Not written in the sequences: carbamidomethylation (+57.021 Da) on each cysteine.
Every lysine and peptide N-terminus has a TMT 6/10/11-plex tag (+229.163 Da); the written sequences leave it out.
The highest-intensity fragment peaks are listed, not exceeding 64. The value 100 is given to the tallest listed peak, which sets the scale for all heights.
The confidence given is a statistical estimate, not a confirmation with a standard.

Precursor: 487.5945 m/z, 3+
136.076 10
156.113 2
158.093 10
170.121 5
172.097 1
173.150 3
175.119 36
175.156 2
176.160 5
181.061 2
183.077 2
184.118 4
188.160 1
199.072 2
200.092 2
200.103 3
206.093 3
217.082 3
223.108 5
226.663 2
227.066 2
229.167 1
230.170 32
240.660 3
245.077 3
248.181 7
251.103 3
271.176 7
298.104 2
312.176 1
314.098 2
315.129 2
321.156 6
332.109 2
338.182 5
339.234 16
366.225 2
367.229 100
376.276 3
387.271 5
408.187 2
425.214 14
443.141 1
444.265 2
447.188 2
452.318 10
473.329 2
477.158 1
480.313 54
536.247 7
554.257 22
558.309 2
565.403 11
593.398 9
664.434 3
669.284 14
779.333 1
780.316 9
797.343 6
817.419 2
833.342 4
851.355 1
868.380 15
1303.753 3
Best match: HIIAQDESYR [high]
Formula: C61[13C]4H102N17[15N]O20
Theoretical neutral mass: 1459.7622 Da
Intensity explained: 85%
Bonds covered: 9 of 9
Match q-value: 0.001
Measured neutral mass: 1459.762 Da
Order taken from the database: none
Annotation:
367.229	b1
480.313	b2
175.119	y1
230.170	whole tag
554.257	y4
339.234	a1
868.380	y7
669.284	y5
425.214	y3
565.403	a3
136.076	Y immonium
452.318	a2
158.093	y1-NH3
593.398	b3
780.316	y6-NH3
536.247	y4-H2O
797.343	y6
321.156	y2-NH3
223.108	SY-CO internal
338.182	y2
184.118	b1^2
664.434	b4
200.103	AQ internal
251.103	SY internal
245.077	DE internal
240.660	b2^2
217.082	ES internal
227.066	DE-H2O internal
408.187	y3-NH3
199.072	ES-H2O internal
315.129	AQD internal
332.109	DES internal
314.098	DES-H2O internal
851.355	y7-NH3
779.333	y6-H2O

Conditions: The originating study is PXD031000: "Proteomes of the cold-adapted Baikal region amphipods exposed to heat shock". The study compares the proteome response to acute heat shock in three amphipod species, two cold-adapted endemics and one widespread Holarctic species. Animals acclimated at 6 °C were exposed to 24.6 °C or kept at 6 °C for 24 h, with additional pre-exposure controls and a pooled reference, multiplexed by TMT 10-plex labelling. Recorded for this sample: organism: Eulimnogammarus cyaneus; material: whole body; mixed conditions: heat shock (24.6 °C, 24 h), control 6 °C before and after exposition, pooled reference. The peptides result from digestion with trypsin. Instrument used: Q Exactive. Charge deconvolution was applied to those fragments whose charge was readable.